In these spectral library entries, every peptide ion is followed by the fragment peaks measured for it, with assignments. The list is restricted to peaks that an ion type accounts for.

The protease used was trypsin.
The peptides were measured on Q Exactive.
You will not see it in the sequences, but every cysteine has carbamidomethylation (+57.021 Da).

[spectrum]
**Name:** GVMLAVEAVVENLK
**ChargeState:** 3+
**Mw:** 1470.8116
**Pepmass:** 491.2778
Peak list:
102.055 9 (imm E)
104.053 37 (imm M)
129.102 100 (a2)
143.118 22 (internal AV-CO)
147.113 5 (y1)
157.097 24 (b2)
157.134 5 (internal LA-CO)
171.113 8 (internal AV)
185.129 6 (internal LA)
217.137 33 (internal ML-CO)
244.093 6 (internal EN)
245.132 16 (internal ML)
260.197 5 (y2)
288.137 6 (b3)
300.155 9 (internal AVE)
316.169 20 (internal MLA)
343.161 19 (internal VEN)
374.240 21 (y3)
485.271 16 (precursor-H2O+++)
503.282 23 (y4)
602.351 36 (y5)
701.418 20 (y6)
772.456 9 (y7)
901.498 17 (y8)
Probability correct: 99%

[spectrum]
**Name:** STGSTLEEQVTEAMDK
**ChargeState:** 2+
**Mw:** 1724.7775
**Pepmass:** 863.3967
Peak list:
129.102 26 (y1-H2O)
130.086 4 (y1-NH3)
147.113 29 (y1)
161.092 42 (a2)
171.077 45 (b2-H2O)
183.077 4 (internal EA-H2O)
183.113 4 (internal VT-H2O)
187.144 21 (internal TL-CO)
189.087 57 (b2)
197.129 11 (internal TL-H2O)
201.087 3 (internal EA)
201.124 6 (internal VT)
213.087 5 (internal TE-H2O)
215.140 19 (internal TL)
228.098 89 (b3-H2O)
228.135 3 (internal QV)
231.098 12 (internal TE)
243.134 15 (internal LE)
246.109 15 (b3)
262.140 53 (y2)
302.135 15 (internal TEA)
315.130 16 (b4-H2O)
333.140 10 (b4)
344.182 5 (internal TLE)
369.141 6 (internal EEQ-H2O)
372.177 4 (internal LEE)
387.151 5 (internal EEQ)
393.180 36 (y3)
401.204 5 (internal VTEA)
416.178 24 (b5-H2O)
433.175 4 (internal TEAM)
464.218 71 (y4)
486.220 3 (internal EEQV)
500.235 3 (internal LEEQ)
519.278 4 (a6)
529.263 16 (b6-H2O)
547.273 4 (b6)
593.261 28 (y5)
658.307 8 (b7-H2O)
694.308 72 (y6)
793.377 33 (y7)
904.410 21 (y8-NH3)
921.435 33 (y8)
1050.479 73 (y9)
1161.510 20 (y10-H2O)
1179.521 100 (y10)
1292.605 56 (y11)
1393.655 24 (y12)
1537.707 13 (y14)
Probability correct: 99%

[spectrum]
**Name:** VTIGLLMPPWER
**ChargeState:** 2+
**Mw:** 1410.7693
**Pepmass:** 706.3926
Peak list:
102.055 10 (imm E)
159.092 15 (imm W)
171.113 7 (internal IG)
173.129 11 (a2)
175.119 30 (y1)
183.113 7 (b2-H2O)
201.124 15 (b2)
284.197 12 (internal IGL)
353.218 11 (b4-H2O)
371.229 13 (b4)
466.302 9 (b5-H2O)
684.347 100 (y5)
815.386 32 (y6)
928.471 45 (y7)
1041.555 8 (y8)
1098.573 42 (y9)
1211.663 9 (y10)
Probability correct: 99%

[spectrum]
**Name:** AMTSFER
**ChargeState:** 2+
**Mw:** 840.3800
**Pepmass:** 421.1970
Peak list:
60.045 3 (imm S)
74.061 24 (imm T)
84.045 25 (imm E-H2O)
102.055 8 (imm E)
104.053 47 (imm M)
120.081 22 (imm F)
158.093 5 (y1-NH3)
175.090 100 (a2)
175.119 40 (y1)
203.085 23 (b2)
304.161 8 (y2)
434.203 6 (y3-NH3)
451.230 26 (y3)
538.263 27 (y4)
639.310 80 (y5)
Probability correct: 99%